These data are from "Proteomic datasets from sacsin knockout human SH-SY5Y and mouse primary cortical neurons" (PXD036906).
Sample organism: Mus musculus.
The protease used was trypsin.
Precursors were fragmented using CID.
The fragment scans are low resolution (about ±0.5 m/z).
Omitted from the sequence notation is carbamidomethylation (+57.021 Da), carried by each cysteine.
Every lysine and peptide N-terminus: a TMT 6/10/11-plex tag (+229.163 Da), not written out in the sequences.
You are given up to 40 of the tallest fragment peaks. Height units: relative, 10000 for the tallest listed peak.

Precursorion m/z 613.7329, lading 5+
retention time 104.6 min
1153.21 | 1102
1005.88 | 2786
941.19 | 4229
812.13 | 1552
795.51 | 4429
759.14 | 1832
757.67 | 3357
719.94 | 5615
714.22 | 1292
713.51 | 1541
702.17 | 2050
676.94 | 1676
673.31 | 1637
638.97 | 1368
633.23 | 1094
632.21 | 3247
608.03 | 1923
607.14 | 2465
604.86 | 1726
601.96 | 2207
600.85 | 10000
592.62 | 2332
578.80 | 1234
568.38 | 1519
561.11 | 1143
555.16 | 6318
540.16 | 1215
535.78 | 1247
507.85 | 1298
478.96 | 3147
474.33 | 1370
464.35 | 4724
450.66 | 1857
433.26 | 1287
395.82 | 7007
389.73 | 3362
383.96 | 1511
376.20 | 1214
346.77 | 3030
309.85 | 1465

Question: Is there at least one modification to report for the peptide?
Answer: No modifications to list.

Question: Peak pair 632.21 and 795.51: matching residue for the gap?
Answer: Here the gap is 163.30, a match for tyrosine (Y) with its residue mass of 163.06.

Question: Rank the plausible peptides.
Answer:
- LAFAYLEDLHSEFDEQHGKK | 0.99

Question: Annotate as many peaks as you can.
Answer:
| m/z | ion |
|---|---|
| 376.20 | y1 |
| 395.82 | y3^2 |
| 464.35 | y4^2 |
| 555.16 | y10^3 |
| 600.85 | y11^3 |
| 632.21 | b4 |
| 633.23 | b4 M+1 |
| 676.94 | y13^3 |
| 702.17 | b10^2 |
| 719.94 | y14^3 |
| 757.67 | y15^3 |
| 759.14 | b17^3 |
| 795.51 | b5 |
| 812.13 | y16^3 |
| 941.19 | b14^2 |

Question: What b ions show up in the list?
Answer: b4, b5, b10, b14 and b17.

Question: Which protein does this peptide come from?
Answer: Vesicle-trafficking protein SEC22b (Sec22b, O08547), residues 83 to 102.

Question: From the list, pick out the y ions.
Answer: y1, y3, y4, y10, y11, y13, y14, y15 and y16.